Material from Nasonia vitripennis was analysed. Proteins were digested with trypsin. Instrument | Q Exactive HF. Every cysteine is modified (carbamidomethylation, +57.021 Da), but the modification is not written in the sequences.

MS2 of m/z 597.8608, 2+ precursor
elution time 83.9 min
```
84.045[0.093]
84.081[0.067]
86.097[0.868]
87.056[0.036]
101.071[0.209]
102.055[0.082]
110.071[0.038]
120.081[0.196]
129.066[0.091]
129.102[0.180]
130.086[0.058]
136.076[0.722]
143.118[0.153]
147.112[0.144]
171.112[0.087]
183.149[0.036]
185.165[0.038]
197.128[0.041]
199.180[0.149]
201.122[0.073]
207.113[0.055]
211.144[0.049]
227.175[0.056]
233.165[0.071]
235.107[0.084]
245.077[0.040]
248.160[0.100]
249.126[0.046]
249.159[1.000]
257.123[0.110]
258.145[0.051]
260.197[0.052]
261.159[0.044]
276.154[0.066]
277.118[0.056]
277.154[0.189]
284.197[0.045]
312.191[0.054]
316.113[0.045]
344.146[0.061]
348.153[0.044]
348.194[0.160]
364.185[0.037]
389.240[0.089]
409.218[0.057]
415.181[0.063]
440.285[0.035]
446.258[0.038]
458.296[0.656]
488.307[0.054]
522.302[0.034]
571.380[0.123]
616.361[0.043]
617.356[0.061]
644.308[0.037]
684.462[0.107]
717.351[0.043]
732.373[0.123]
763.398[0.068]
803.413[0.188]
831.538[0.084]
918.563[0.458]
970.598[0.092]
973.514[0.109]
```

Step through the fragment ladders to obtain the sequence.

With m/z 597.8608 and charge 2+, the precursor has a neutral mass of 1193.707 Da.

From the C-terminus, the y series, with water plus one proton (19.018) as its origin:
y1 147.112: +128.094 = K
y2 248.160: +101.048 = T
y4 458.296: +210.136 = a gap that could be L/I + P
y5 571.380: +113.084 = L/I
y6 684.462: +113.082 = L/I
y7 831.538: +147.076 = F
y8 918.563: +87.025 = S
The whole peptide (MH+) lies 276.15 above the last y ion, matching a gap that could be L/I + Y

From the N-terminus, the b series, with one proton (1.007) as its origin:
b2 277.154: +276.147 = a gap that could be L/I + Y
b3 364.185: +87.031 = S

Result: [gap 276.147]SFLL[gap 210.136]TK, incomplete where a mass is shown. Mass does not tell L from I, so L stands for either.

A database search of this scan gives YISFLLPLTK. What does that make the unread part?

276.147: YI, 276.147 by calculation
210.136: PL, 210.137 by calculation
Whole peptide: calculated 1193.706 Da, measured 1193.707.

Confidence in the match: 99%
Annotation:
mz,ion
84.08,imm. K-17
86.10,imm. L/I
120.08,imm. F
129.10,y1-18
130.09,y1-17
136.08,imm. Y
147.11,y1
183.15,int LP-28
199.18,int LL-28
201.12,int IS
207.11,int SF-28
211.14,int LP
227.18,int LL
233.17,int FL-28
235.11,int SF
248.16,y2
249.16,a2
261.16,int FL
277.15,b2
312.19,int PLT
348.19,int ISF
364.19,b3
440.29,y4-18
458.30,y4
571.38,y5
684.46,y6
831.54,y7
918.56,y8
Likely also present: GAQIFEAVGLADEVIEK, charge 3, m/z 596.98; its peaks: b2 129.07, b3 257.12, y2 276.15, y3 389.24, y4 488.31, b7 717.35, y6 732.37, y7 803.41, y9 973.51